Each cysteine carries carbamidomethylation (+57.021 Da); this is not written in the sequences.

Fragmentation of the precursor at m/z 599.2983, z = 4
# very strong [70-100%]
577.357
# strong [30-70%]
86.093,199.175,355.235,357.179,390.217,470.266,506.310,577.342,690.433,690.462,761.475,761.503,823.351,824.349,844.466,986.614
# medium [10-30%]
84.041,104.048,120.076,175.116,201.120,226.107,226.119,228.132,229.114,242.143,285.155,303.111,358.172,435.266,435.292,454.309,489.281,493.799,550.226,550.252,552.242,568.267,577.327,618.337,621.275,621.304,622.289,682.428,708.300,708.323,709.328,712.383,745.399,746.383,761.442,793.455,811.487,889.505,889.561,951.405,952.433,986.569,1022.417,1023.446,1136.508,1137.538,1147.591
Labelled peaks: y1 +R 175.12; y3 +SQ 390.22; y4 +C 550.25; y5 +A 621.28; y6 +S 708.30; y7 +D 823.35; y8 +Q 951.41; y9 +A 1022.42; y10++ +L 568.27; b2 +VE 229.11; b3 +Q 357.18; b4 +L 470.27; b6 +FQ 745.40; b7 +V 844.47; a2 201.12; GILA internal 355.24
Sequence: VEQLFQVMNGILAQDSACSQR [confident]
Matched intensity: 26%
Cleavages seen: 14 of 20
From protein: DNA-dependent protein kinase catalytic subunit (PRKDC, P78527)
Taxon: Homo sapiens
Neutral mass: 2393.164 Da
Order not shown by the fragments: V1-E2, F5-Q6, M8-I11, S19-Q20

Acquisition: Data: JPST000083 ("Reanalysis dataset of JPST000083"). The origin of the sample is Homo sapiens. Conditions of this sample: strain: 414C2 induced pluripotent stem cell line; material: cells. Proteins were proteolysed with trypsin. Which instrument? TripleTOF 5600.